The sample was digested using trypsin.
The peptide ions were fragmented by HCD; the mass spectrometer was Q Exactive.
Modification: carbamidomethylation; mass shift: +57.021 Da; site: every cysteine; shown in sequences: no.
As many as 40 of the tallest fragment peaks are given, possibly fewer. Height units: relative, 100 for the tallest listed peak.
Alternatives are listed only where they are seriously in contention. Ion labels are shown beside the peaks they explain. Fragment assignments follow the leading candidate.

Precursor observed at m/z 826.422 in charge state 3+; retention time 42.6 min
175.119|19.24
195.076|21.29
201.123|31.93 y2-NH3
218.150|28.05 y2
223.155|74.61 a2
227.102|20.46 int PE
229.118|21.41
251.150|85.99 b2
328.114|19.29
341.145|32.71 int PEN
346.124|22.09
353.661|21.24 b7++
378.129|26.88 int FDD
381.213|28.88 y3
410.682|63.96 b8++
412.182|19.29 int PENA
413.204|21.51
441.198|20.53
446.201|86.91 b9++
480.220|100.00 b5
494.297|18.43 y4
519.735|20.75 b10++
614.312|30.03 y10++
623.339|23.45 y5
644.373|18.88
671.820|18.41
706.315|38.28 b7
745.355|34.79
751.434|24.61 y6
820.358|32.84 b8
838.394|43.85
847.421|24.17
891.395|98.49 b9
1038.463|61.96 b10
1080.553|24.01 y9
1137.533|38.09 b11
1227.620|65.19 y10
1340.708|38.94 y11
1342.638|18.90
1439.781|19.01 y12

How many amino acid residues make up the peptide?
The peptide has 22 residues.

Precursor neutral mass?
The calculation (m/z − 1.00728) × 3 returns 2476.244 Da.

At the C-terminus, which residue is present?
K = lysine.

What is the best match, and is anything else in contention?
HLGGDPENAFVIFDDVKEIYAK, 99%

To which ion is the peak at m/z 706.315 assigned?
The peak at m/z 706.315 comes from b7, that is, the first 7 residues (HLGGDPE), charge 1+.

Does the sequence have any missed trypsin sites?
missed=1; after K17.

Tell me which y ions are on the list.
y2, y3, y4, y5, y6, y9, y10, y11 and y12.

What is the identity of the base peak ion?
The ion b5 gives the peak at m/z 480.220; it corresponds to the first 5 residues (HLGGD), charge 1+.